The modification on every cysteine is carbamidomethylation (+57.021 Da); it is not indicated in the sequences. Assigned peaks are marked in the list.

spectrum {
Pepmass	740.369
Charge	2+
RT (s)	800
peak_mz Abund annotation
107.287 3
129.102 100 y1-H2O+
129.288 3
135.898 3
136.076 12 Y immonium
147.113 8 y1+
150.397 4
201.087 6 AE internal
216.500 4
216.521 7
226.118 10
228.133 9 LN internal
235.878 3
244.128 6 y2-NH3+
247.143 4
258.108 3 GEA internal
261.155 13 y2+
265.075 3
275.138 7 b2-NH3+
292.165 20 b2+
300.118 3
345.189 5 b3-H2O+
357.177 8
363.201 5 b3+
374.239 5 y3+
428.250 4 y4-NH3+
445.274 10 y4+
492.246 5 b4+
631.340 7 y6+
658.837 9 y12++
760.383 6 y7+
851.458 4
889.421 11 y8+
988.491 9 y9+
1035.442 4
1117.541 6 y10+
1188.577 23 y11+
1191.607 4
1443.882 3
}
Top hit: YKAEVEEGEALNK (prob. 99%)
Modifications: none | Chemical formula: C64H102N16O24 | Monoisotopic mass: 1478.7253 Da | Cleavages seen: 11 of 12 | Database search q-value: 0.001 | From protein: 14-3-3 domain-containing protein (H312_02084, A0A059F091) | Measured neutral mass: 1478.723 Da

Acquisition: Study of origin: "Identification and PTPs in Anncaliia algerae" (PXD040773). Organism(s): Anncaliia algerae. Spores germinated 2 h at 20 °C; polar tubes sonicated and purified by centrifugation; proteins extracted (total SDS/DTT, SDS, or sequential SDS then DTT), trypsin digested; nano-LC C18, Q Exactive HF-X, data-dependent acquisition, Mascot search. The proteins underwent trypsin digestion. Frag. method: HCD.